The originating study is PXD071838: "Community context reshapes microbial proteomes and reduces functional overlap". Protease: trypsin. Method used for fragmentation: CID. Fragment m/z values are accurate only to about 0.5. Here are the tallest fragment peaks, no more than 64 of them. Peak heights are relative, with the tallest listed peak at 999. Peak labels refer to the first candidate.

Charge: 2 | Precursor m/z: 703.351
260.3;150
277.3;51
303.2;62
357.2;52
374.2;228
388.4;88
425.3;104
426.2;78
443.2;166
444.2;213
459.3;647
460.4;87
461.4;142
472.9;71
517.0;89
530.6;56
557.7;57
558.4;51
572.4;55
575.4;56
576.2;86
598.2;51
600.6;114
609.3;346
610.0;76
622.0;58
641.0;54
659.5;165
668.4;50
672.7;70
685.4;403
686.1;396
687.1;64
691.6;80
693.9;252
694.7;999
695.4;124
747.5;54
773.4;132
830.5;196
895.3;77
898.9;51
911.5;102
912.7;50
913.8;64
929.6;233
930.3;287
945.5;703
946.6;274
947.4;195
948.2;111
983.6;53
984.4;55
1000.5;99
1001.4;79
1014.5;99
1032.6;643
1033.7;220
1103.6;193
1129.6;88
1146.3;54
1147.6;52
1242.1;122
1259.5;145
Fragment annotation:
  260.3 y2
  388.4 y3
  459.3 y4
  572.4 y5
  659.5 y6
  773.4 y7
  830.5 y8
  945.5 y9
  1032.6 y10
  517.0 y10 2+
  1103.6 y11
  609.3 y12 2+
  303.2 b3
  374.2 b4
  461.4 b5
  576.2 b6
  1259.5 b13
  1014.5 y10-H2O
  600.6 y12-H2O 2+
  357.2 b4-NH3
  443.2 b5-H2O
  444.2 b5-NH3
  558.4 b6-H2O
  1000.5 b11-H2O
  1129.6 b12-NH3
  694.7 parent-H2O 2+
  460.4 y4 isotope
  946.6 y9 isotope
  1033.7 y10 isotope
Peptide call: TSNASN[+0.9840]GNSIAQIK (99%)
PTMs: deamidation on N6; Chemical formula: C56H96N18O24; Calculated monoisotopic mass: 1404.6845 Da; Matched intensity: 63%; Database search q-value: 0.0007; From protein: Uncharacterized protein (SAMN02745229_02550, A0A1M5ZPY3); Position in protein: 352-365; Organism: Butyrivibrio fibrisolvens; Neutral mass: 1404.687 Da; Order not shown by the fragments: T1-S2